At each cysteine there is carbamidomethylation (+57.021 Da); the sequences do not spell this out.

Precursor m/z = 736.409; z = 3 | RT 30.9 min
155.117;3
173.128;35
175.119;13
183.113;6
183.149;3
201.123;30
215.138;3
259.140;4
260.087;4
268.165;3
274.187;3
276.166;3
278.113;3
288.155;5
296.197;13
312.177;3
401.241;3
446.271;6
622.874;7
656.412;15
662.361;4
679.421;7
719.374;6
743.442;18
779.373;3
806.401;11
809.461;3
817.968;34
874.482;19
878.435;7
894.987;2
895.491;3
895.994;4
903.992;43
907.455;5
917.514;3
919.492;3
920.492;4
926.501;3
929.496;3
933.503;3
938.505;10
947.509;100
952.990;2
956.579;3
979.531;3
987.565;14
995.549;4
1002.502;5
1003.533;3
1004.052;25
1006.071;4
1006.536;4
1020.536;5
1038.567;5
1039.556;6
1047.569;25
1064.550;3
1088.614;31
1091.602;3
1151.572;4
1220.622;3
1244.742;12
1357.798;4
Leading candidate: LSISGDYNLK[Dimethyl]TLMSPLGITR (prob. 90%)
Modifications: dimethylation on K10
Theoretical neutral mass: 2206.2031 Da
Explained intensity: 81%
Backbone bonds with an ion: 15 of 19
Protein: Alpha-1-antitrypsin 1-2 (Serpina1b, P22599)
Taxon: Mus musculus
Measured neutral mass: 2206.205 Da
Assignments: 175.12 y1, 276.17 y2, 446.27 y4, 656.41 y6, 743.44 y7, 874.48 y8, 987.57 y9, 1088.61 y10, 1244.74 y11, 622.87 y11++, 679.42 y12++, 817.97 y14++, 903.99 y16++, 947.51 y17++, 1004.05 y18++, 1047.57 y19++, 201.12 b2, 401.24 b4, 259.14 y2-NH3, 809.46 y14-NH3++, 894.99 y16-H2O++, 938.51 y17-H2O++, 1038.57 y19-H2O++, 183.11 b2-H2O, 296.20 b3-H2O, 173.13 a2, 215.14 TL internal, 260.09 SGD internal, 268.17 PLG internal, 278.11 YN internal, 288.16 SIS internal, 895.49 y16-H2O++ 13C, 895.99 y16-H2O++ 13C2

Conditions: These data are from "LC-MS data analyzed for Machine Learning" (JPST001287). The biological material was derived from Mus musculus. The sample: strain: C57BL/6; material: liver; health: healthy adult male; extract: tryptic and Lys-C peptides; mix: light and heavy dimethyl-labelled liver digest 1:1. The proteins were cleaved with trypsin. These spectra were measured on Q Exactive.